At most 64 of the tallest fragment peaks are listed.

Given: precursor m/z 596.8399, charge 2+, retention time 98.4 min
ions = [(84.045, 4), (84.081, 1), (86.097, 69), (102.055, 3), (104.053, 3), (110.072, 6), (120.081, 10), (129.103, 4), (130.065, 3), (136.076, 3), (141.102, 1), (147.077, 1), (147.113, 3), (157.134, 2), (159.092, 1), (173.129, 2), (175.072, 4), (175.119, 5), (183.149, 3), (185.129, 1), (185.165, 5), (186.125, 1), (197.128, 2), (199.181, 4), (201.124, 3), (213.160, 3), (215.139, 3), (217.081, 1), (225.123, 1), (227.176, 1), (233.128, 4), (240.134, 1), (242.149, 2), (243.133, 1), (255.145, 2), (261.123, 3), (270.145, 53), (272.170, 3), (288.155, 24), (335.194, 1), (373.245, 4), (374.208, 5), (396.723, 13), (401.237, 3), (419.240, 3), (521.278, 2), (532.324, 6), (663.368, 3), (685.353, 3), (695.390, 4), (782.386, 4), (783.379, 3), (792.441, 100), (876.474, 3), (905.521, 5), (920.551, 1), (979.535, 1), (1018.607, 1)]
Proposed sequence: SSLIPYLFPR
Match confidence: 0.99
Modifications: none; Chemical formula: C58H89N13O14; Precursor error: +0.0 ppm; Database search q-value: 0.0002; Precursor neutral mass: 1191.665 Da
Fragment ions: y1 175.119; y2 272.170; y3 419.240; y4 532.324; y5 695.390; y6 792.441; y6^2 396.723; y7 905.521; y8 1018.607; b2 175.072; b3 288.155; b4 401.237; y2-NH3 255.145; b3-H2O 270.145; a2 147.077; a4 373.245; internal-SL-CO 173.129; internal-LI-CO 199.181; internal-SL 201.124; internal-LI 227.176; internal-PY-CO 233.128; internal-PY 261.123; internal-IPY 374.208; internal-PYLF 521.278; imm(L/I) 86.097; imm(F) 120.081; imm(Y) 136.076

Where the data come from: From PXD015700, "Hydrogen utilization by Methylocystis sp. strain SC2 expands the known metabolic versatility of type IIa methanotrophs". The material is from Methylocystis hydrogenophila. Sample details: strain: SC2; material: cells. Protease: trypsin. Measurements were performed with Q Exactive as the instrument.